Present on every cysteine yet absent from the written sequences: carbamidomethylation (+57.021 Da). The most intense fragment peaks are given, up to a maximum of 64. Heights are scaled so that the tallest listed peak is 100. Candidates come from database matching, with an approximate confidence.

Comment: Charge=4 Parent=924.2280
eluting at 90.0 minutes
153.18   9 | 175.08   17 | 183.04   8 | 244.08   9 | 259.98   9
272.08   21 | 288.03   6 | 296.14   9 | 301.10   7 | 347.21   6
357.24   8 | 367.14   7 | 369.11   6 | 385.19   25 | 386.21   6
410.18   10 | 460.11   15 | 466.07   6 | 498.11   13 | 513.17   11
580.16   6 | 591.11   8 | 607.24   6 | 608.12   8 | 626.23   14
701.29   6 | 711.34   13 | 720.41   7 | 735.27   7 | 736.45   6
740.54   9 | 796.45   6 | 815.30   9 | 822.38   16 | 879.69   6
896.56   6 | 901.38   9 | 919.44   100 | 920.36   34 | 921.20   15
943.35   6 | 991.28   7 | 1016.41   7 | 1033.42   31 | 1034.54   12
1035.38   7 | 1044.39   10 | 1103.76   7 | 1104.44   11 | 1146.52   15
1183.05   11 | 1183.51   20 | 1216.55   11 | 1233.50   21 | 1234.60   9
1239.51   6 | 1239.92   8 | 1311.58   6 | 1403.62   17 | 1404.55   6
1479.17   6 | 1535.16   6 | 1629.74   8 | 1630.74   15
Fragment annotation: 175.08 (y1), 347.21 (y3), 460.11 (y4), 607.24 (y5), 735.27 (y6), 822.38 (y7), 919.44 (y8), 1033.42 (y9), 1146.52 (y10), 1233.50 (y11), 1403.62 (y13), 1629.74 (y15), 879.69 (y16 2+), 1183.51 (y22 2+), 1239.51 (y23 2+), 385.19 (b3), 498.11 (b4), 626.23 (b5), 796.45 (b7), 943.35 (b8), 1216.55 (b10), 272.08 (y2-H2O), 901.38 (y8-H2O), 1016.41 (y9-NH3), 367.14 (b3-H2O), 1311.58 (b11-H2O), 711.34 (a6), 815.30 (y15 2+ or b22-H2O 3+), 386.21 (b3 M+1), 920.36 (y8 M+1), 1034.54 (y9 M+1), 1234.60 (y11 M+1), 1404.55 (y13 M+1)
Peptide: [+43.0058]-LPMIQLGFCIIHAENGVKPEGLSLNPSQFLGDR
Conf.: good, 85%
PTMs: carbamylation on the N-terminus; Elemental formula: C164H261N45O48S2; Precursor mass error: +0.6 ppm; Intensity explained: 66%; Bond coverage: 20 of 32; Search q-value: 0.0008

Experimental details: Protease for the digest: trypsin. These are HCD spectra. Expect fragment mass errors of up to 0.5 m/z.